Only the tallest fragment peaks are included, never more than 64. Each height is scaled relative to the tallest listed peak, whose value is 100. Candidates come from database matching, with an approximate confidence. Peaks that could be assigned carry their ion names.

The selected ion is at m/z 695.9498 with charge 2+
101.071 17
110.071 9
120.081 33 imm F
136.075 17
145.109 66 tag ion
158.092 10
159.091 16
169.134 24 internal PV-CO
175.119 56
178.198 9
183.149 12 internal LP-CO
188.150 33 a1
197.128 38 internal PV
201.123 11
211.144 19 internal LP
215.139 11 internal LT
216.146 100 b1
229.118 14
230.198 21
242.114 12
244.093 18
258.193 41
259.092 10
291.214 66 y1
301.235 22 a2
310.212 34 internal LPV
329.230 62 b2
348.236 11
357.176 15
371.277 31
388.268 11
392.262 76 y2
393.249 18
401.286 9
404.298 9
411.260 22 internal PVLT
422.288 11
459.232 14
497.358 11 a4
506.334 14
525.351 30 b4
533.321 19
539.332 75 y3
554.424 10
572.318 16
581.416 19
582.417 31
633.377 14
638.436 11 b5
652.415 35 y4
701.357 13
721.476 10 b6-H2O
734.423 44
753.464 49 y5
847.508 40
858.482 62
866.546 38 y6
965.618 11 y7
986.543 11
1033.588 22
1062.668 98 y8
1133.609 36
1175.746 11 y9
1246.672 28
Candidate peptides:
#1 [iTRAQ4plex]-ALPVLTLFTK[iTRAQ4plex] 99%
Error: +0.8 ppm | Explained intensity: 56% | Bond coverage: 9 of 9 | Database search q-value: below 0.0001 | Protein match: Glutaredoxin-like protein C5orf63 homolog (Q9CWB7) | Residues: 28-37

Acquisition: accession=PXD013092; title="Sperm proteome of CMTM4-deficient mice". The sample originates from Mus musculus. Conditions of this sample: material: sperm; itraq mix: Cmtm4 knockout and wild type. Enzymatic digestion was performed using trypsin. Spectra were acquired on Q Exactive.